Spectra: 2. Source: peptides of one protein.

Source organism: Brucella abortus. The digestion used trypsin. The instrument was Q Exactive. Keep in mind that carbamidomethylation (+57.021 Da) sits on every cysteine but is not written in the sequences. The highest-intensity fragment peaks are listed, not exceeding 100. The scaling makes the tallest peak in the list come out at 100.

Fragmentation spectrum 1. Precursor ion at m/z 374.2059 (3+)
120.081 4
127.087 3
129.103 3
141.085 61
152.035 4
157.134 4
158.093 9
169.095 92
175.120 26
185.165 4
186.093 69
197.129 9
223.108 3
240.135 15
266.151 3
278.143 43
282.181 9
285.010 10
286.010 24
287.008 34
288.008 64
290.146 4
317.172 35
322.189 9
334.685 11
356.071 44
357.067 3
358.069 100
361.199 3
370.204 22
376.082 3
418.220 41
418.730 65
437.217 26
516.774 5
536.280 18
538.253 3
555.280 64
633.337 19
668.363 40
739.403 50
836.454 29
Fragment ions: 175.120: y1 +R, 361.199: y2 +W, 418.220: y3 +G, 555.280: y4 +H, 278.143: y4^2, 668.363: y5 +L, 334.685: y5^2, 739.403: y6 +A, 370.204: y6^2, 836.454: y7 +P, 418.730: y7^2, 538.253: y4-NH3, 516.774: y9-NH3^2, 158.093: a2, 282.181: internal-PAL, 322.189: internal-ALH
Peptide: ANVPALHGWR
How sure: near certain, 99%
Also possible: none close

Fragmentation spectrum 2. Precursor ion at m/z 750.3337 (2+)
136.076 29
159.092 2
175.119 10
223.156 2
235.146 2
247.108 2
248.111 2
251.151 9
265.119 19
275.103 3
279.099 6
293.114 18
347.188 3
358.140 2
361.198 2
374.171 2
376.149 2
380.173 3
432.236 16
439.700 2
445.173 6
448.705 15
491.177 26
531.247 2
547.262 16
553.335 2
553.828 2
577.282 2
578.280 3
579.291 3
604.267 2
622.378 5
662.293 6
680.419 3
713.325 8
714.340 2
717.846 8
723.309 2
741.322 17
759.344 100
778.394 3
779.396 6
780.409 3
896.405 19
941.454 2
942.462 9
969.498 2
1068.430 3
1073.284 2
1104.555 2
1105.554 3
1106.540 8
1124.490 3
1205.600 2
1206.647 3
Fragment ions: 175.119: y1 +R, 361.198: y2 +W, 432.236: y3 +A, 547.262: y4 +D, 662.293: y5 +D, 759.344: y6 +P, 380.173: y6^2, 896.405: y7 +H, 448.705: y7^2, 376.149: b3 +(-17.03)-QTY, 491.177: b4 +D, 604.267: b5 +L, 741.322: b6 +H, 1068.430: b9 +PDD, 439.700: y7-H2O^2, 358.140: b3-H2O, 723.309: b6-H2O, 713.325: a6, 223.156: internal-LH-CO, 247.108: internal-TY-H2O, 251.151: internal-LH, 265.119: internal-TY, 279.099: internal-YD, 136.076: immonium Y, 159.092: immonium W
Peptide: (-17.03)-QTYDLHPDDAWR
How sure: near certain, 99%
Also possible: none close

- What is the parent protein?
  Ribonuclease D (rnd, Q57DZ9).

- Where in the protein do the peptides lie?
  QTYDLHPDDAWR (189-200), ANVPALHGWR (344-353).

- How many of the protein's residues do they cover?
  The peptides cover 22 of the 385 residues, i.e. 6%.